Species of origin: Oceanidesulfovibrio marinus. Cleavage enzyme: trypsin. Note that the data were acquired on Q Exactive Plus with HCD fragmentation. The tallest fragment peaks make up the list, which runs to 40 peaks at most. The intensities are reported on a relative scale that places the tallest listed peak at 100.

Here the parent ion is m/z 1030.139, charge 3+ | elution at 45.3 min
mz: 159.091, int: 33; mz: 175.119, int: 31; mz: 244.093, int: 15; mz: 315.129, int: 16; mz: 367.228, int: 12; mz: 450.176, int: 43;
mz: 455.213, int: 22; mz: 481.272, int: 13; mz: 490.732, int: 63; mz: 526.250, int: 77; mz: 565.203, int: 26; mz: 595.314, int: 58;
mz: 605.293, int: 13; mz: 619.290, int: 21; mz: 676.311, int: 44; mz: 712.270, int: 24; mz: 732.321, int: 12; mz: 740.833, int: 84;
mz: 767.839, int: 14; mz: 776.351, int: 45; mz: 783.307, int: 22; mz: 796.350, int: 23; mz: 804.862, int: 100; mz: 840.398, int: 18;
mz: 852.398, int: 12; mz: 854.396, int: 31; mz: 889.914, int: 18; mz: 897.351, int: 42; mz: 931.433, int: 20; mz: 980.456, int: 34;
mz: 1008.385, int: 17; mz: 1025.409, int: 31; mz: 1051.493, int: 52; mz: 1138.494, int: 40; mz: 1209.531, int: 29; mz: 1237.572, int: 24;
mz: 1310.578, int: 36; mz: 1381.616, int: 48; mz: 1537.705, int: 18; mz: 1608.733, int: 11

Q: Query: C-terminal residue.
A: Arginine (R).

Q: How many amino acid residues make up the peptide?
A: The peptide has 26 residues.

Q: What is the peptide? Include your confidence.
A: [TMT6plex]-HNNPC[Carbamidomethyl]GAAWNEAGVATALQNAFDC[Carbamidomethyl]DR (prob. 0.99)

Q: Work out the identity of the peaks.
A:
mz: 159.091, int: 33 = immonium W; mz: 175.119, int: 31 = y(1); mz: 244.093, int: 15 = internal NE; mz: 315.129, int: 16 = internal NEA; mz: 367.228, int: 12 = b(1); mz: 450.176, int: 43 = y(3);
mz: 455.213, int: 22 = b(6) 2+; mz: 481.272, int: 13 = b(2); mz: 490.732, int: 63 = b(7) 2+; mz: 526.250, int: 77 = b(8) 2+; mz: 565.203, int: 26 = y(4); mz: 595.314, int: 58 = b(3);
mz: 605.293, int: 13 = n/a; mz: 619.290, int: 21 = b(9) 2+; mz: 676.311, int: 44 = b(10) 2+; mz: 712.270, int: 24 = y(5); mz: 732.321, int: 12 = b(11)-NH3 2+; mz: 740.833, int: 84 = b(11) 2+;
mz: 767.839, int: 14 = b(12)-NH3 2+; mz: 776.351, int: 45 = b(12) 2+; mz: 783.307, int: 22 = y(6); mz: 796.350, int: 23 = b(13)-NH3 2+; mz: 804.862, int: 100 = b(13) 2+; mz: 840.398, int: 18 = n/a;
mz: 852.398, int: 12 = b(5); mz: 854.396, int: 31 = b(14) 2+; mz: 889.914, int: 18 = b(15) 2+; mz: 897.351, int: 42 = y(7); mz: 931.433, int: 20 = b(16)-H2O 2+; mz: 980.456, int: 34 = b(7);
mz: 1008.385, int: 17 = y(8)-NH3; mz: 1025.409, int: 31 = y(8); mz: 1051.493, int: 52 = b(8); mz: 1138.494, int: 40 = y(9); mz: 1209.531, int: 29 = y(10); mz: 1237.572, int: 24 = b(9);
mz: 1310.578, int: 36 = y(11); mz: 1381.616, int: 48 = y(12); mz: 1537.705, int: 18 = y(14); mz: 1608.733, int: 11 = n/a

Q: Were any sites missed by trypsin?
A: Zero missed sites.